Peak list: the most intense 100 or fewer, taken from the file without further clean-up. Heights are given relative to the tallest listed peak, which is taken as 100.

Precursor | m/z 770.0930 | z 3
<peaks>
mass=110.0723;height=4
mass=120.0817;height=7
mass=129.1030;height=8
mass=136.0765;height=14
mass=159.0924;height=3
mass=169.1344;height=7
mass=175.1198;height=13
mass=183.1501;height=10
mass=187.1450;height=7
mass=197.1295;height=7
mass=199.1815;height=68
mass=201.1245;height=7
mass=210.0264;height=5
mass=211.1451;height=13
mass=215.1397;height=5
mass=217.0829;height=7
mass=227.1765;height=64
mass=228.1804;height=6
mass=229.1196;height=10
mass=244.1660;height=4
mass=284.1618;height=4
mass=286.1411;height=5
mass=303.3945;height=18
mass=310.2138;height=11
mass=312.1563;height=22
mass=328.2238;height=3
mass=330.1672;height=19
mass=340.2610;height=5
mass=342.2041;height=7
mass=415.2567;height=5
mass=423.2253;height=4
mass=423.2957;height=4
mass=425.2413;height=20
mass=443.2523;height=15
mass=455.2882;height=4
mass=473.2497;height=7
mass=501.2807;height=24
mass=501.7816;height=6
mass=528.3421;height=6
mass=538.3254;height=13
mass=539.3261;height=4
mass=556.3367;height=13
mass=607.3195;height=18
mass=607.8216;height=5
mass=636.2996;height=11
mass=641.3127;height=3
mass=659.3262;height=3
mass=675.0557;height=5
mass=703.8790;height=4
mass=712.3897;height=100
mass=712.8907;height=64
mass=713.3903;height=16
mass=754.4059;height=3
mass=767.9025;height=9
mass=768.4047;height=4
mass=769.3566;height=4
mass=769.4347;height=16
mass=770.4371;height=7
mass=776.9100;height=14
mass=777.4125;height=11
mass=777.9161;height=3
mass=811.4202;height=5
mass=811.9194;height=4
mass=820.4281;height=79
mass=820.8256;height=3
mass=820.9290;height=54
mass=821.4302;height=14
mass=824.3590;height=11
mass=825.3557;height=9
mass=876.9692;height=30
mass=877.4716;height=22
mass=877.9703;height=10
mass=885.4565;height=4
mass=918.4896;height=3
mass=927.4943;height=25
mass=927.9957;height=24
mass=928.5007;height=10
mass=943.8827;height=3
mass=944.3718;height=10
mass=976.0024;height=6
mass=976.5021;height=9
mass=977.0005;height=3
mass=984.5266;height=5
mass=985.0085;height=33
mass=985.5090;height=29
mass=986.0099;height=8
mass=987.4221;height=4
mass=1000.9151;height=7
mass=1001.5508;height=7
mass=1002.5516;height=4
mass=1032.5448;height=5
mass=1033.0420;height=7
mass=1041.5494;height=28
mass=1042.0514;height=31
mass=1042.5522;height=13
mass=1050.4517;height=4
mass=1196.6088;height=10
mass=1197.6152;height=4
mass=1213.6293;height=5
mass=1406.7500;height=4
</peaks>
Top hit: ILLDTLSEPLPDVSVSRPSNR
Confidence: 0.99
Elemental formula: C100H170N28O34; Theoretical neutral mass: 2307.2434 Da; Precursor error: +5.9 ppm; Matched intensity: 85%; Backbone bonds with an ion: 11 of 20; Source protein: Methionine--tRNA ligase, mitochondrial (MetRS-m, Q9VFL5); Position in protein: 211-231; Neutral mass: 2307.257 Da
Peak assignments: 175.1198 y1, 183.1501 PL-CO internal, 187.1450 TL-CO internal, 197.1295 TL-H2O internal, 199.1815 a2, 201.1245 LS internal, 211.1451 PL internal, 215.1397 TL internal, 217.0829 DT internal, 227.1765 b2, 228.1804 b2 isotope, 229.1196 LD internal, 312.1563 PDV internal, 330.1672 LDT internal, 340.2610 b3, 342.2041 LLD internal, 423.2253 PLPD internal, 425.2413 LPDV internal, 443.2523 LLDT internal, 455.2882 b4, 473.2497 y4, 501.2807 y9 2+, 501.7816 y9 2+ isotope, 528.3421 a5, 538.3254 b5-H2O, 539.3261 b5-H2O isotope, 556.3367 b5, 607.3195 y11 2+, 607.8216 y11 2+ isotope, 703.8790 y13-NH3 2+, 712.3897 y13 2+, 712.8907 y13 2+ isotope, 713.3903 y13 2+ 2nd isotope, 767.9025 y14-H2O 2+, 768.4047 y14-H2O 2+ isotope, 776.9100 y14 2+, 777.4125 y14 2+ isotope, 777.9161 y14 2+ 2nd isotope, 811.4202 y15-H2O 2+, 811.9194 y15-H2O 2+ isotope, 820.4281 y15 2+, 820.9290 y15 2+ isotope, 821.4302 y15 2+ 2nd isotope, 876.9692 y16 2+, 877.4716 y16 2+ isotope, 877.9703 y16 2+ 2nd isotope, 885.4565 y8-NH3, 918.4896 y17-H2O 2+, 927.4943 y17 2+, 927.9957 y17 2+ isotope, 928.5007 y17 2+ 2nd isotope, 976.0024 y18-H2O 2+, 976.5021 y18-NH3 2+, 977.0005 y18-NH3 2+ isotope, 984.5266 y9-NH3, 985.0085 y18 2+, 985.5090 y18 2+ isotope, 986.0099 y18 2+ 2nd isotope, 1001.5508 y9, 1002.5516 y9 isotope, 1032.5448 y19-H2O 2+, 1033.0420 y19-NH3 2+, 1041.5494 y19 2+, 1042.0514 y19 2+ isotope, 1042.5522 y19 2+ 2nd isotope, 1196.6088 y11-NH3, 1197.6152 y11-NH3 isotope, 1213.6293 y11, 1406.7500 y13-NH3

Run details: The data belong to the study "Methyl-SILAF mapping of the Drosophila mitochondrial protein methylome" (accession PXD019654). Sample species: Drosophila melanogaster. The proteins had been digested by trypsin. Fragment ions were generated by HCD.